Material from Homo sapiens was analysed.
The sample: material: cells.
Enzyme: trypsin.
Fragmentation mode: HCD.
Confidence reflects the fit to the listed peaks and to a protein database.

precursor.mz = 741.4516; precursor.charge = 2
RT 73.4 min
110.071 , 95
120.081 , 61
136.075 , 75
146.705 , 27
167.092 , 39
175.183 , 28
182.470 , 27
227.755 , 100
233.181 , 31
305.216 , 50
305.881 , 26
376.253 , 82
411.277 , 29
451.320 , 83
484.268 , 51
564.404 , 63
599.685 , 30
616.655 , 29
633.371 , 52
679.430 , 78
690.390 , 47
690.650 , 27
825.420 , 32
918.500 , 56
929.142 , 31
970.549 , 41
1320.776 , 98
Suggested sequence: [+304.2071]-AWAGIDLK[+304.2071]
Confidence in the match: high, 99%
Elemental formula: C57[13C]14H114N12[15N]4O17
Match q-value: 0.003
Protein match: Kunitz-type protease inhibitor 1 (SPINT1, O43278)
Protein's organism: Homo sapiens
Observed mass: 1480.889 Da
Annotation:
305.216,cleaved tag
376.253,b1
451.320,y1
564.404,y2
633.371,b3
679.430,y3
690.390,b4
918.500,b6